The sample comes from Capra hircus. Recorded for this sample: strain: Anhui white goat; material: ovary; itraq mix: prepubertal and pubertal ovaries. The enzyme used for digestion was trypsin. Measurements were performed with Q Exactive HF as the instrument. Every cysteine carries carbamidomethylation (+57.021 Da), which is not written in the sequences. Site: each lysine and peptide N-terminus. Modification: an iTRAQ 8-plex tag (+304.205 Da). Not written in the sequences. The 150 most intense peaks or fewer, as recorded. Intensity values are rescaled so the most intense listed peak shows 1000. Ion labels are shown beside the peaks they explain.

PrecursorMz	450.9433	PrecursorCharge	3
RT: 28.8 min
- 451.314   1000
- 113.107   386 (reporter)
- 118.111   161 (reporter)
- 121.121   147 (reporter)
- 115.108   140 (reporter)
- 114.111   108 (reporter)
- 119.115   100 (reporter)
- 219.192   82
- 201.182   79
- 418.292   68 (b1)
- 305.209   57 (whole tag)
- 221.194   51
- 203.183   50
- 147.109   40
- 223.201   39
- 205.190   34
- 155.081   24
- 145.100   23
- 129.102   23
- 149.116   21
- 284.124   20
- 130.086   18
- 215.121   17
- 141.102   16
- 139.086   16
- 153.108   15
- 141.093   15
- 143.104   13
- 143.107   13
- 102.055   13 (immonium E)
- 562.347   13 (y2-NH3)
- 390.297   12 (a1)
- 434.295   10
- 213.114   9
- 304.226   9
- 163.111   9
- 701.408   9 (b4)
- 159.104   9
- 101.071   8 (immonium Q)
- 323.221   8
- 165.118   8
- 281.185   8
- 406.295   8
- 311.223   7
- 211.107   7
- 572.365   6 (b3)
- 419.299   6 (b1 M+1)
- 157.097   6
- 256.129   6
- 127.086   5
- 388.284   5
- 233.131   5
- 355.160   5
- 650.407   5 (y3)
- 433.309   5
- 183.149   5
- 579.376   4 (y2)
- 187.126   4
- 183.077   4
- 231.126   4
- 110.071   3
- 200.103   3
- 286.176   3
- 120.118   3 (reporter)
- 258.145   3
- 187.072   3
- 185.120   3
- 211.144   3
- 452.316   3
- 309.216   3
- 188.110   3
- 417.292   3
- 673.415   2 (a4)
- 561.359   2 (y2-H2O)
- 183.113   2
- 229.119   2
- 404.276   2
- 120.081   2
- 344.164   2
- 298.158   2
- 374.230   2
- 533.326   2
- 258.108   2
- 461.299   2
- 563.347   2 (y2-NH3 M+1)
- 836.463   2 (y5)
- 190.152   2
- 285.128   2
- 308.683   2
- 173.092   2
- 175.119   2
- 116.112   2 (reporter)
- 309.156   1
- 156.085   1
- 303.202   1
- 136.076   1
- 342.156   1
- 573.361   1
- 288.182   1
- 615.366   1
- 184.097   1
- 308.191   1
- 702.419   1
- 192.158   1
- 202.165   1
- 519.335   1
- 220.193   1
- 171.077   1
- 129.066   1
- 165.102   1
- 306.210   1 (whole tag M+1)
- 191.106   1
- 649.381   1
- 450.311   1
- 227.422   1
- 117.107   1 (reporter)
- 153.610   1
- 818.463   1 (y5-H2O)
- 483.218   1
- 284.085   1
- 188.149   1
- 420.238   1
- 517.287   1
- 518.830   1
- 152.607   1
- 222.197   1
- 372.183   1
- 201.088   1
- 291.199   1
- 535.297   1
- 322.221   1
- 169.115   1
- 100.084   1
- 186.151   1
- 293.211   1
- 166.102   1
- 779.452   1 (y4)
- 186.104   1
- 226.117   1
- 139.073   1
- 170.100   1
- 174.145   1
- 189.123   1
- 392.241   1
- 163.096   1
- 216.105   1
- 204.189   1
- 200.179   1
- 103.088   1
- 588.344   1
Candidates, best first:
* LPGEAQK (90%)
Mass error: -3.5 ppm
Cleavages seen: 5 of 6
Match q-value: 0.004
Observed mass: 1349.808 Da
Order taken from the database: Q6-K7